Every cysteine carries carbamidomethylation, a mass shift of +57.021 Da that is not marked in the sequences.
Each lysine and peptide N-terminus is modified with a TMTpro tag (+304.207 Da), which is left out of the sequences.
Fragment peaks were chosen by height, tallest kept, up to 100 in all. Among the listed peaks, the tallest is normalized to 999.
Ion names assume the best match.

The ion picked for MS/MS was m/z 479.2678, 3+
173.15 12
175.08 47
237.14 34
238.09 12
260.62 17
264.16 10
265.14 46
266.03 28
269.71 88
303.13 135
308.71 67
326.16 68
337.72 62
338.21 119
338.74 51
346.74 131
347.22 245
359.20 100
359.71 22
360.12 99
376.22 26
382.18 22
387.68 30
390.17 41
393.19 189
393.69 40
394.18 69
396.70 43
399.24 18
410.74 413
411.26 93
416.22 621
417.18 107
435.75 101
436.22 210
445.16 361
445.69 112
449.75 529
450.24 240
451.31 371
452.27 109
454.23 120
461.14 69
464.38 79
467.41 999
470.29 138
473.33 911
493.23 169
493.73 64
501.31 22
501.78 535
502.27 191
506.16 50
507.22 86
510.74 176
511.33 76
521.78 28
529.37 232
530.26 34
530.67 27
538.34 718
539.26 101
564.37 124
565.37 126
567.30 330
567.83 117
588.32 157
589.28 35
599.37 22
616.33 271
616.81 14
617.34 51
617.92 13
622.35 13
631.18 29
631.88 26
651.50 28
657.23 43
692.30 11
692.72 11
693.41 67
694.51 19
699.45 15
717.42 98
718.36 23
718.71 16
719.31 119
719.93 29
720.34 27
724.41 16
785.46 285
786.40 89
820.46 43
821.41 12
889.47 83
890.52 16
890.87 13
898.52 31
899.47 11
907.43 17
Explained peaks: 175.08 = y1+; 265.14 = y4++; 303.13 = y2+; 308.71 = y5++; 359.20 = y6++; 376.22 = b1+; 410.74 = b5++; 416.22 = y3+; 417.18 = y3+ isotope; 445.16 = b6-H2O++ or a2+; 454.23 = b6++; 501.78 = b7-H2O++; 510.74 = b7++; 529.37 = y4+; 530.26 = y4+ isotope; 530.67 = y9++; 567.30 = b8++; 588.32 = b3+; 589.28 = b3+ isotope; 599.37 = y5-NH3+; 616.33 = y5+; 717.42 = y6+; 718.36 = y6+ isotope; 719.31 = b4+; 820.46 = b5+; 821.41 = b5+ isotope; 907.43 = b6+
Sequences that fit:
1. APDMTSLIQR (0.99)
Modified residues: only the fixed ones | Monoisotopic mass: 1434.7825 Da | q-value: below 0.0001 | Precursor neutral mass: 1434.782 Da

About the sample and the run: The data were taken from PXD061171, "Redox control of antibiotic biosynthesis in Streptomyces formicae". Sample species: Streptomyces formicae. Sample conditions: material: whole-cell biomass; medium: SFM agar; time: 5 days growth. The peptides come from proteins digested with trypsin. The fragmentation method was CID, and the measurements were made on Orbitrap Eclipse. Fragment m/z values are accurate only to about 0.5.